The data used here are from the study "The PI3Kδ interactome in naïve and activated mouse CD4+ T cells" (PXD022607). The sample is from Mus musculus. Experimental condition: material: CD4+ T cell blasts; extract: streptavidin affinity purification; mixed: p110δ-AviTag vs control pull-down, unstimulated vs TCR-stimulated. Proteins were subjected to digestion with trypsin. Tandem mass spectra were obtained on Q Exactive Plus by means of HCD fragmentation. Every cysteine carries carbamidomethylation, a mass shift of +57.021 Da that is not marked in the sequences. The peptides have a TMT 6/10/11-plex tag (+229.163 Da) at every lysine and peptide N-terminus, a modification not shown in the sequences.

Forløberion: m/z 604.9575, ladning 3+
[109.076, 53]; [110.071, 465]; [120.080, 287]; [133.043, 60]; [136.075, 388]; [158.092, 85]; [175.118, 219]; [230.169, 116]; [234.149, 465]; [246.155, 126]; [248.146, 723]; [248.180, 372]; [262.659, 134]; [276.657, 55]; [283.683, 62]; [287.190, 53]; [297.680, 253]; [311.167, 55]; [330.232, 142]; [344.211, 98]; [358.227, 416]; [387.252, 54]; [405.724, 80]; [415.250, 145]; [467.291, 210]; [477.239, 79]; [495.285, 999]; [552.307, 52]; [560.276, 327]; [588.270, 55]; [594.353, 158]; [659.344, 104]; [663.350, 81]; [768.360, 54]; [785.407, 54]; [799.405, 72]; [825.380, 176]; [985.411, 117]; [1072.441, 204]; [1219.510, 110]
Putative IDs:
- GAHVFSCGYQNSTR (99%)
Formula: C74[13C]4H118N23[15N]O24S; Calculated monoisotopic mass: 1811.8576 Da; Error: -3.8 ppm; Matched intensity: 70%; Cleavages seen: 10 of 13; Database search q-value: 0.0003; Source protein: Transcription initiation factor TFIID subunit 2 (Taf2, Q8C176); Observed mass: 1811.851 Da; Order not shown by the fragments: Y9-Q10, N11-T13
Peak assignments: 110.071 is H immonium; 120.080 is F immonium; 133.043 is C(cam) immonium; 136.075 is Y immonium; 158.092 is y1-17; 175.118 is y1; 230.169 is whole tag; 248.146 is b3^2+; 287.190 is b1; 297.680 is b4^2+; 330.232 is a2; 358.227 is b2; 405.724 is b6-18^2+; 467.291 is a3; 477.239 is y4; 495.285 is b3; 588.270 is y5-17; 594.353 is b4; 768.360 is y6; 825.380 is y7; 985.411 is y8; 1072.441 is y9; 1219.510 is y10